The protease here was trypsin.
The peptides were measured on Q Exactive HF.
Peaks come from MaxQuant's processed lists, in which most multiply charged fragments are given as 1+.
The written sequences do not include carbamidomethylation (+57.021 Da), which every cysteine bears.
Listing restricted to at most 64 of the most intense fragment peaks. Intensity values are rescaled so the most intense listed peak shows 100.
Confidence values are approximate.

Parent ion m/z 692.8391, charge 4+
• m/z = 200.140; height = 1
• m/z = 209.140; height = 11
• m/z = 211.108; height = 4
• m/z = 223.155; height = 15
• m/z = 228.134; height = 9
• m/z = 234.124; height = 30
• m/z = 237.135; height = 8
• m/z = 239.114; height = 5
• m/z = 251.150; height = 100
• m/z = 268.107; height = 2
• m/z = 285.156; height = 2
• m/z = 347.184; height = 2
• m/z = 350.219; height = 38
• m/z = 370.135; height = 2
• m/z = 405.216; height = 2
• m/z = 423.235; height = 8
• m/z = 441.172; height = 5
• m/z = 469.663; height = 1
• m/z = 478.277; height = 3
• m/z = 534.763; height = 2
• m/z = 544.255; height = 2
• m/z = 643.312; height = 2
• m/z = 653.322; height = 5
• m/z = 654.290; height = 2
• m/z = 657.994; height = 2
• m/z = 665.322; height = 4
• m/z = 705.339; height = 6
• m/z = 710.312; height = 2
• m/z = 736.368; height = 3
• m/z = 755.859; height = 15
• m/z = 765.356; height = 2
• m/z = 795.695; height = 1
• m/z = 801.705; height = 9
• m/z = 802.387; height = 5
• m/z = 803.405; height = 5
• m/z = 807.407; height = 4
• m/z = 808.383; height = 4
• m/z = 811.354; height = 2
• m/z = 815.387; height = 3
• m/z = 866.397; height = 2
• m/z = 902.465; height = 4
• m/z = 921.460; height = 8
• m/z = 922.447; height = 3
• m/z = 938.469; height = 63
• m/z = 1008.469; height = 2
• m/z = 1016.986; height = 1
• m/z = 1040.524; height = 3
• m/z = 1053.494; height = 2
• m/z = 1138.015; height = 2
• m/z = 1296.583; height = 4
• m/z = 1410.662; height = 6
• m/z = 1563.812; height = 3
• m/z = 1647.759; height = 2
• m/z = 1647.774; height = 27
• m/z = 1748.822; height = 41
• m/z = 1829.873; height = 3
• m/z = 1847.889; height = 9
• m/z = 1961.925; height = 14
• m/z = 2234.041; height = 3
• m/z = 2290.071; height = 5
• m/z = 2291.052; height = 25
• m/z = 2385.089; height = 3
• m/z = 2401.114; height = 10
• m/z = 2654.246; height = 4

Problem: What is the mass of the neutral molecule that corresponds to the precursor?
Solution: 2767.327 Da = 4 × (m/z − 1.00728).

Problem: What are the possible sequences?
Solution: {"IHVQGSNANVTHTINEDERTEFTR": "99%"}

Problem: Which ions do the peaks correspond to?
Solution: int VQ-CO 200.140, int HV-CO 209.140, a2 223.155, int VQ 228.134, int HV 237.135, int TH 239.114, b2 251.150, int VQG 285.156, b3 350.219, y6++ 405.216, y3 423.235, b4 478.277, y5 653.322, y11++ 705.339, b7 736.368, y12++ 755.859, b8 807.407, y13-H2O++ 815.387, y14-NH3++ 866.397, b9 921.460, y7 938.469, y17-NH3++ 1008.469, y17++ 1016.986, y8 1053.494, y10 1296.583, y13 1647.774, y14 1748.822, y15-H2O 1829.873, y15 1847.889, y16 1961.925, y19 2234.041, y20 2291.052, y21-H2O 2401.114